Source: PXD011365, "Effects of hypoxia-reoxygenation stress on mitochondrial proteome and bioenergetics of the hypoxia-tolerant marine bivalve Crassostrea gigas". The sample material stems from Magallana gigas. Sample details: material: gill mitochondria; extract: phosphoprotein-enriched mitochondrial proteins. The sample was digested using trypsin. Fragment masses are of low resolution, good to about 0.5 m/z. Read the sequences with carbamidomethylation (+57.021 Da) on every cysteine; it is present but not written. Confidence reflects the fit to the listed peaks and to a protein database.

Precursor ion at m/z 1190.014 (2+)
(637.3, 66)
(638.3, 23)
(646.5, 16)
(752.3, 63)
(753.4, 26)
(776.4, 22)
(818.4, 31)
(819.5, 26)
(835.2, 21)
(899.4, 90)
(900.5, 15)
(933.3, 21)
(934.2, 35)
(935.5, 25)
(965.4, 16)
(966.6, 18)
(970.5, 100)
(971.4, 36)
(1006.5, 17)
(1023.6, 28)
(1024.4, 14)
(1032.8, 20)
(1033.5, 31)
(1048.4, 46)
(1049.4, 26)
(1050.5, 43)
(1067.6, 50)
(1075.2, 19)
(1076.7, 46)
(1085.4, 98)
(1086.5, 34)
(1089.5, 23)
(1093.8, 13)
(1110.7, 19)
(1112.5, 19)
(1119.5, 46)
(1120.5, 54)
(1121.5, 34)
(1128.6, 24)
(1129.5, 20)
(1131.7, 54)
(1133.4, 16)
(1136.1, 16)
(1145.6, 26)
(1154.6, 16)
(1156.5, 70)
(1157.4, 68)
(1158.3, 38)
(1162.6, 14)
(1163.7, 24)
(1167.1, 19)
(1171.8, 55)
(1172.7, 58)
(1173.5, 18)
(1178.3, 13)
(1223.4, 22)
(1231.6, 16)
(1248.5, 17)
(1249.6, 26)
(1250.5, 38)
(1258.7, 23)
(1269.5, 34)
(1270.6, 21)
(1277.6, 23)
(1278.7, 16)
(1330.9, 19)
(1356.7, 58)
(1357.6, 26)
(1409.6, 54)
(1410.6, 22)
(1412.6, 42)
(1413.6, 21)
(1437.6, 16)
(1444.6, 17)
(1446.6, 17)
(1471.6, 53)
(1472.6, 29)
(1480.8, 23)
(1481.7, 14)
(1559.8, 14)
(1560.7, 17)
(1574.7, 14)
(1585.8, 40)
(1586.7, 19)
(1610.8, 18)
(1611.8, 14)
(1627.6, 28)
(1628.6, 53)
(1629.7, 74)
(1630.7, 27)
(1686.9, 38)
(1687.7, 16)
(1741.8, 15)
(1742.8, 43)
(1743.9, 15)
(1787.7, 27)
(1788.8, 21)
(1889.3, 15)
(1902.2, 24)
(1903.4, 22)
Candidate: NLSYNTTNDSLADAFDGCSSAR
Confidence in the match: 0.99
Bonds covered: 13 of 21; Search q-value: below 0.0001; From protein: Nucleolin (CGI_10004474, K1PQP2); Residues: 307-328; Observed mass: 2378.013 Da; Residues whose order the peaks leave open: N1-L2, S3-N5, G17-R22
Ion assignments:
637.3 y6
638.3 y6+i
752.3 y7
753.4 y7+i
776.4 b7-18
899.4 y8
900.5 y8+i
970.5 y9
971.4 y9+i
1006.5 b9-17
1023.6 b9
1076.7 y20(2+)
1085.4 y10
1086.5 y10+i
1110.7 b10
1156.5 y11
1269.5 y12
1270.6 y12+i
1277.6 b12-17
1278.7 b12-17+i
1356.7 y13
1357.6 y13+i
1409.6 b13
1410.6 b13+i
1471.6 y14
1472.6 y14+i
1480.8 b14
1481.7 b14+i
1585.8 y15
1586.7 y15+i
1610.8 b15-17
1611.8 b15-17+i
1627.6 b15
1686.9 y16
1742.8 b16
1743.9 b16+i
1787.7 y17
1788.8 y17+i